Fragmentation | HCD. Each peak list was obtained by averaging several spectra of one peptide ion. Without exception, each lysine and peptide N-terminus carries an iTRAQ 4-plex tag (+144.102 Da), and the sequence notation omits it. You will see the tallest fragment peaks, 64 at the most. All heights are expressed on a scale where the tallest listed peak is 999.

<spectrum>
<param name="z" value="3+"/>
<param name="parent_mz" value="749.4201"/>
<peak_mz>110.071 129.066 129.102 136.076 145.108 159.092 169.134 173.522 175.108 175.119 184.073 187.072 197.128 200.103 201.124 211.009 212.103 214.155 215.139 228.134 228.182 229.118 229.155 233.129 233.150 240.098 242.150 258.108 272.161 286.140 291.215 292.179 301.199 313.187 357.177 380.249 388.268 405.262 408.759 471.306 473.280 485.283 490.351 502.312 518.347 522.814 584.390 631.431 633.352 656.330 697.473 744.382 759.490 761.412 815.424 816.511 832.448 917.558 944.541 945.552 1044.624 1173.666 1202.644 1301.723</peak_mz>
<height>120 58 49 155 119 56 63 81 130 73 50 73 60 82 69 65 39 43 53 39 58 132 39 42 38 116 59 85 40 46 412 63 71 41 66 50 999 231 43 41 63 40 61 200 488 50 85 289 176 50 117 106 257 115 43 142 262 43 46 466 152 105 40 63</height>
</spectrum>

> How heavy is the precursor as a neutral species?
The neutral mass is 2245.238 Da, from (m/z − 1.00728) × 3.

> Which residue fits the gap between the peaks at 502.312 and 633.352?
Taking the difference yields 131.040, in agreement with methionine (M), residue mass 131.040.

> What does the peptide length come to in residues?
Its length is 17 residues.

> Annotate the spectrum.
y1	291.215
y2	388.268
y3	502.312
y4	633.352
y5	761.412
y6	832.448
y9	1202.644
y12²⁺	744.382
b1	292.179
b2	405.262
b3	518.347
b4	631.431
b5	759.490
b6	816.511
b7	945.552
b8	1044.624
b9	1173.666
b10	1301.723
y3-NH3	485.283
y6-NH3	815.424
a3	490.351
a7	917.558
internal GE	187.072
internal AQ	200.103
internal EV-CO	201.124
internal NP	212.103
internal LQ-CO	214.155
internal EV	229.118
internal EQ-H2O	240.098
internal LQ	242.150
internal EQ	258.108
internal GEV	286.140
internal QIA	313.187
internal VEQ	357.177
intact tag	145.108

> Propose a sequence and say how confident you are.
FLILQGEVEQIAQMNPK
Assignment confidence: 99%

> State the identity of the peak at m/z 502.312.
It is y3 at m/z 502.312: the last 3 residues (NPK), charge 1+.

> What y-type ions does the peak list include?
y1, y2, y3, y4, y5, y6, y9 and y12.

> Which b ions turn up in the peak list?
b1, b2, b3, b4, b5, b6, b7, b8, b9 and b10.